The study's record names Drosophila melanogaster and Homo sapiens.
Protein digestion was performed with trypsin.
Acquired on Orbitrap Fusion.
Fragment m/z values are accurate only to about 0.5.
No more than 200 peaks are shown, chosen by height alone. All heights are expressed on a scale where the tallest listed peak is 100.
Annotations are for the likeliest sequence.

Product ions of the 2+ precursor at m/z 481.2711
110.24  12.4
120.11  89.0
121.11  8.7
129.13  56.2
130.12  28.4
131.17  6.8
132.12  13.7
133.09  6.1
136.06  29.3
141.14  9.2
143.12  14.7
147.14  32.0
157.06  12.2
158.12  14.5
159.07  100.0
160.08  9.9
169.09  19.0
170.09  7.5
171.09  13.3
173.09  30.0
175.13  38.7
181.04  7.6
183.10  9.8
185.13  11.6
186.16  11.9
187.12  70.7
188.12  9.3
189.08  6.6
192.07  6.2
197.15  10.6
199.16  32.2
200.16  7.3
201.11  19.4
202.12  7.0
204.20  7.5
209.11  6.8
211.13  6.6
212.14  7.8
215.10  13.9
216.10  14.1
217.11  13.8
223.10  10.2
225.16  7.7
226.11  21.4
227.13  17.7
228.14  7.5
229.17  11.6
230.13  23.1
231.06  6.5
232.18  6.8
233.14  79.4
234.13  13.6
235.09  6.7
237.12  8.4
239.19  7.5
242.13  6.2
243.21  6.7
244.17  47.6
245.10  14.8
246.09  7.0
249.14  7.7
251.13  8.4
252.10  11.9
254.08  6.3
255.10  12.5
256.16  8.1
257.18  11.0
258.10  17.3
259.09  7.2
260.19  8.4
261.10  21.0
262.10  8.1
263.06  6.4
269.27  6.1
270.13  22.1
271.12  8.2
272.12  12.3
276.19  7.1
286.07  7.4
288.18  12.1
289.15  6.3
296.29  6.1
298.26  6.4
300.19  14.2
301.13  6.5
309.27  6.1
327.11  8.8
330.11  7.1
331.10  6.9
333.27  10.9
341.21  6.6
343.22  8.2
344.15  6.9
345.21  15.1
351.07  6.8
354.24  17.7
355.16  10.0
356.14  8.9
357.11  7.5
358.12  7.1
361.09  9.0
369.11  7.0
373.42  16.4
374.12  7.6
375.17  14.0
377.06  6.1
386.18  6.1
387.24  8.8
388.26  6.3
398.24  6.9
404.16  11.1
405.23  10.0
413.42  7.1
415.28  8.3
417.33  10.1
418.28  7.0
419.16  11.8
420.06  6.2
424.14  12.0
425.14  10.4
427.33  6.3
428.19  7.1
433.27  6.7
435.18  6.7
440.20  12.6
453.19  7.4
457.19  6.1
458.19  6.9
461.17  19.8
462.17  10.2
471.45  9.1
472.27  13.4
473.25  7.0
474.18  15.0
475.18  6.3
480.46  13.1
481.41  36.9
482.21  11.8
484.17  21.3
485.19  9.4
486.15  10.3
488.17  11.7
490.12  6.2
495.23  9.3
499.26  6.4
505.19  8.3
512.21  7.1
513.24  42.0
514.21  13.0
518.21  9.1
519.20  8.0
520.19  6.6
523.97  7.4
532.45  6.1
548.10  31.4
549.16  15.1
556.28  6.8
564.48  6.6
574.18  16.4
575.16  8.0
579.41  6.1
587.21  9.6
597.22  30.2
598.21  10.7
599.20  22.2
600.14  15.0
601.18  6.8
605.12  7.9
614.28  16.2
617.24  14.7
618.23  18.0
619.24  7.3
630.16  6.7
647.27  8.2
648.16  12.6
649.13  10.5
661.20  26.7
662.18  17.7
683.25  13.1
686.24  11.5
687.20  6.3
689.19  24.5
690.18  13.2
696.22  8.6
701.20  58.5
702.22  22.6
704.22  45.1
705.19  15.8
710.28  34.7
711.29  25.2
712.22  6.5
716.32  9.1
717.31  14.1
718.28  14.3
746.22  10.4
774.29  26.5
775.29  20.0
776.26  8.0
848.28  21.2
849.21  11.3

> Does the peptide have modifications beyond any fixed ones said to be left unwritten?
No, none.

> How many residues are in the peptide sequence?
Peptide length = 9 residues.

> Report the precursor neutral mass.
Computed: 960.528 Da. Method: (m/z − 1.00728) × 2.

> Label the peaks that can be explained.
- y1 +K, 147.14
- y2 +P, 244.17
- y3 +T, 345.21
- y5 +PA, 513.24
- y6 +T, 614.28
- y7 +S, 701.20
- y8 +F, 848.28
- b2 +LF, 261.10
- b6, 617.24
- b7 +T, 718.28
- y1-H2O, 129.13
- y4-H2O, 398.24
- b2-H2O, 243.21
- b3-H2O, 330.11
- a2, 233.14
- prec-H2O++, 472.27
- imm F, 120.11
- y5 13C, 514.21
- y7 13C, 702.22
- y8 13C, 849.21

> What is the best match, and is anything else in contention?
LFSTPATPK
Confidence: confident